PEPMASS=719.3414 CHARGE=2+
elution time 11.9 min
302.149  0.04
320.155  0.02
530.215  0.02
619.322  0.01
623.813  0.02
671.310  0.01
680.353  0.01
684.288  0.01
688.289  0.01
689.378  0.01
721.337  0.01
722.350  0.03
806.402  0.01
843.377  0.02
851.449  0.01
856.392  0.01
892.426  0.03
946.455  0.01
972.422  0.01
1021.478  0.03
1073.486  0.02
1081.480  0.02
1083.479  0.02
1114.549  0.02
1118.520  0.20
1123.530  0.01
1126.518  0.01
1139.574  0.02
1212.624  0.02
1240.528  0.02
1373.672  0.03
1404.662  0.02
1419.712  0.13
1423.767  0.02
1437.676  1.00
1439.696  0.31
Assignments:
m/z 892.426: y8
m/z 1021.478: y9
m/z 1118.520: y10
m/z 623.813: y11^2
m/z 302.149: b2-18
m/z 972.422: b8-18
m/z 1073.486: b9-18
m/z 1437.676: parent
Ranking:
1) [Formyl]-YKPESDELTAEK, 40%
2) other, 60%
Neutral mass: 1436.668 Da

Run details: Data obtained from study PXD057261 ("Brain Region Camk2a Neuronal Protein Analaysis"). Sample organism: Mus musculus. Sample details: extract: BONCAT-labelled protein enrichment (DBCO beads). The protein sample was treated with trypsin for digestion. Instrument used: timsTOF Pro.